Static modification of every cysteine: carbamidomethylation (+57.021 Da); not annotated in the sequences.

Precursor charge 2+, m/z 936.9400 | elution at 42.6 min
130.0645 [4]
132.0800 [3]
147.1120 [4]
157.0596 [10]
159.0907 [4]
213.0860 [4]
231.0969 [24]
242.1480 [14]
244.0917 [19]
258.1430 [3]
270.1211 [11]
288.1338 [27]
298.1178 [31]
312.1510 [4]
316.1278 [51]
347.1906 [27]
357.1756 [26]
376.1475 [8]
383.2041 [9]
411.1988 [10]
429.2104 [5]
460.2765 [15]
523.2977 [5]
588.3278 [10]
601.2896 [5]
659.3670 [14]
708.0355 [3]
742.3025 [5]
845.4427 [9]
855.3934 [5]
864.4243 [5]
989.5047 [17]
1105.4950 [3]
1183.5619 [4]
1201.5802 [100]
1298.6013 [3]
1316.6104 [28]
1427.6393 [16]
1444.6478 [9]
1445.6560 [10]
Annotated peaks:
147.11 → y1+
159.09 → immonium W
213.09 → int DP
242.15 → int IQ
244.09 → int QD
258.14 → y2-H2O+
288.13 → a2+
298.12 → b2-H2O+
316.13 → b2+
347.19 → y3+
357.18 → int IQD
411.20 → b3-H2O+
429.21 → b3+
460.28 → y4+
588.33 → y5+
601.29 → y11++
659.37 → y6+
845.44 → y7+
989.50 → y9+
1183.56 → y11-H2O+
1201.58 → y11+
1298.60 → y12-H2O+
1316.61 → y12+
1427.64 → y13-NH3+
1444.65 → y13+
1445.66 → y13+ M+1
Match: EWIQDPDGSWAQIAEK
Assignment confidence: very strong, 99%
Alternative assignments: none in contention
PTMs: none
Theoretical neutral mass: 1871.8690 Da
Mass error: -1.9 ppm
Bonds covered: 11 of 15
From protein: Immunoglobulin superfamily member 8 (IGSF8, Q969P0)
Residues: 274-289
Neutral mass: 1871.865 Da

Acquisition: Organism: Homo sapiens. The fragmentation method was HCD.